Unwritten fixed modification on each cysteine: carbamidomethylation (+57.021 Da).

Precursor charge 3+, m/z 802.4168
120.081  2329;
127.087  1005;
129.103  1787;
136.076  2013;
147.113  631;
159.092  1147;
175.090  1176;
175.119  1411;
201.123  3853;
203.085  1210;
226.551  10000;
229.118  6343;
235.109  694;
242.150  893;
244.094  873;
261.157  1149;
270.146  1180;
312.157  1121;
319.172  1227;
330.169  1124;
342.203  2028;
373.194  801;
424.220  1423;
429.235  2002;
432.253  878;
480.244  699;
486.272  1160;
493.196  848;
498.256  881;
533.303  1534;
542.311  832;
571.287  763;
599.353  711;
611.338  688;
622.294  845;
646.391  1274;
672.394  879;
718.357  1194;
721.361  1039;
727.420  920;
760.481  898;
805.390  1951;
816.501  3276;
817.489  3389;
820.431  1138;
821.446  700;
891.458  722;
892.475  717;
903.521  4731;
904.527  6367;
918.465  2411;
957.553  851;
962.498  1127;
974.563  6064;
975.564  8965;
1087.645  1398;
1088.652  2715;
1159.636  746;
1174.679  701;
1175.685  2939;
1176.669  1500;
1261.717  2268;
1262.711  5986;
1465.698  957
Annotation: 175.119 is y1 +R, 622.294 is y5, 721.361 is y6 +V, 820.431 is y7 +V, 891.458 is y8 +A, 962.498 is y9 +A, 1465.698 is y14, 330.169 is b3 +DTL, 429.235 is b4 +V, 542.311 is b5 +L, 312.157 is b3-H2O, 120.081 is F immonium, 159.092 is W immonium
Best hit: DTLVLVWISSDDVAAVVDQGFR - fairly confident, 90%
Modified residues: none; Molecular formula: C108H169N27O35; Monoisotopic mass: 2404.2274 Da; Precursor mass error: +0.5 ppm; Explained intensity: 13%; Bond coverage: 10 of 21; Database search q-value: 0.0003; From protein: Beta-hexosaminidase (FOMPIDRAFT_129075, S8EE03); Residues: 404-425; Order not fixed by the main ion series: D1-L3, V6-I8, S9-V13, D18-F21

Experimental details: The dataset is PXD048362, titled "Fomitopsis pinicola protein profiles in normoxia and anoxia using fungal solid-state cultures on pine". Origin (species): Fomitopsis pinicola. Peptides were produced with trypsin as the protease. The data come from Orbitrap Exploris 480.